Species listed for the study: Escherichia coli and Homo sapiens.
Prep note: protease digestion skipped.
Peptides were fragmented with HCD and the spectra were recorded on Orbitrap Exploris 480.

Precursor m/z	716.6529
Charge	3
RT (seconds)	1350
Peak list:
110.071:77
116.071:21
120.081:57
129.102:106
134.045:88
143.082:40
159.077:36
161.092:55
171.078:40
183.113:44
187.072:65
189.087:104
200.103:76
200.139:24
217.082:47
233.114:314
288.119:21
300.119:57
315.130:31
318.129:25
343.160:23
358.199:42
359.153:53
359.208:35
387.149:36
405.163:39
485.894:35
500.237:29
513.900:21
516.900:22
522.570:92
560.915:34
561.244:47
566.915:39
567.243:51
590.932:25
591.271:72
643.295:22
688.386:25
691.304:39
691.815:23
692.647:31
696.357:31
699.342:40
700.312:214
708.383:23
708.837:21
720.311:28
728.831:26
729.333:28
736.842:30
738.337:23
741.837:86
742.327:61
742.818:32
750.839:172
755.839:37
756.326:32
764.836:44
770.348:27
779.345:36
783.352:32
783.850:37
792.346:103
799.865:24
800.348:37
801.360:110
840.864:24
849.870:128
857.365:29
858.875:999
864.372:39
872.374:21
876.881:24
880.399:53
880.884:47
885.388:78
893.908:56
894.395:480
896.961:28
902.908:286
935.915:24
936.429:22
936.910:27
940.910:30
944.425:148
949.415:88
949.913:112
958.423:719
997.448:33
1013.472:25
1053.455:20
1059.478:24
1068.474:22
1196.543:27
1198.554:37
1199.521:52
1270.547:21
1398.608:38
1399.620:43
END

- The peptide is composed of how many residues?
  A total of 21 residues.

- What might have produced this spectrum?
  STESLSDHRGGASNTTDAQVD (99%)

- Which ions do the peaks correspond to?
  110.07 H immonium; 134.05 y1; 159.08 AS internal; 161.09 a2; 171.08 b2-H2O; 187.07 DA internal; 189.09 b2; 200.10 AQ internal; 217.08 ES internal; 233.11 y2; 288.12 TDA internal; 300.12 b3-H2O; 315.13 DAQ internal; 318.13 b3; 343.16 y3-H2O; 387.15 b4-H2O; 405.16 b4; 500.24 b5-H2O; 643.30 b13^2+; 691.30 b14-H2O^2+; 700.31 b14^2+; 720.31 b7; 741.84 b15-H2O^2+; 742.33 b15-NH3^2+; 750.84 b15^2+; 801.36 b16^2+; 849.87 b17-H2O^2+; 857.37 b8; 858.88 b17^2+; 885.39 b18-H2O^2+; 894.40 b18^2+; 949.42 b19-H2O^2+; 949.91 b19-NH3^2+; 958.42 b19^2+; 1013.47 b9; 1053.46 b10-NH3; 1198.55 b12; 1399.62 b14

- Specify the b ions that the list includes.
  b2, b3, b4, b7, b8, b9, b12, b13, b14, b15, b16, b17, b18 and b19.

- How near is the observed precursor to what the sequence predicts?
  The theoretical m/z is 716.6527, which gives an error of +0.3 ppm.